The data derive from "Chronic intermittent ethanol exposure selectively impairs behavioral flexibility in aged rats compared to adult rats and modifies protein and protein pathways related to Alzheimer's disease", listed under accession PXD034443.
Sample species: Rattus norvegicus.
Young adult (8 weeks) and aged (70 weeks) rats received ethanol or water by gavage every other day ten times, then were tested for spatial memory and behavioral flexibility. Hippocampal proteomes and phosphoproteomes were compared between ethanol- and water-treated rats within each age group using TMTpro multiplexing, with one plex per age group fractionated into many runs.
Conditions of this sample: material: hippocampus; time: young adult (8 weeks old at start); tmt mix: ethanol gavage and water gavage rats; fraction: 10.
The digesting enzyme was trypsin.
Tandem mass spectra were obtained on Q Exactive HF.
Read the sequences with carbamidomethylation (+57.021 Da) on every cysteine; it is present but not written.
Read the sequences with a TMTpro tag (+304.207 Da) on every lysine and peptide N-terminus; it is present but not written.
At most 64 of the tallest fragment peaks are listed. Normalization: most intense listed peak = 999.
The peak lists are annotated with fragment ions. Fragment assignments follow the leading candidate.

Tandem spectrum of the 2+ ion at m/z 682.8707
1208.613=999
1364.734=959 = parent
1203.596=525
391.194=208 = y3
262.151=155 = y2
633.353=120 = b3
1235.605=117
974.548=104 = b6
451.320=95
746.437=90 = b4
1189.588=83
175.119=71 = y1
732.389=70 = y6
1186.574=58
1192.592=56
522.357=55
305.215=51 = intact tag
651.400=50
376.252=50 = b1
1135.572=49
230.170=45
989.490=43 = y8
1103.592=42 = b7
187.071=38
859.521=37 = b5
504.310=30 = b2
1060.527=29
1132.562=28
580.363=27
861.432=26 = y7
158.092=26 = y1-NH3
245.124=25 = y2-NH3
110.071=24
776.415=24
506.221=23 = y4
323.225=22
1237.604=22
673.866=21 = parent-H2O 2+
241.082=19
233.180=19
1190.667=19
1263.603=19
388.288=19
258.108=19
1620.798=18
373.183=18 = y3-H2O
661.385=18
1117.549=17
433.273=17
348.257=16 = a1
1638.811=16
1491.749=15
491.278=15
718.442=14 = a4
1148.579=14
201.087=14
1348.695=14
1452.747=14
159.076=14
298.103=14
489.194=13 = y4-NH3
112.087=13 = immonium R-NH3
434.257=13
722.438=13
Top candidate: AQEILDESR
Estimated probability: 0.99
Theoretical neutral mass: 1363.7268 Da
Precursor mass error: +0.0 ppm
Explained intensity: 45%
Backbone bonds with an ion: 8 of 8
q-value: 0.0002
Protein match: Spectrin repeat containing nuclear envelope protein 1 (Syne1, A0ABK0LEP2)
Precursor neutral mass: 1363.727 Da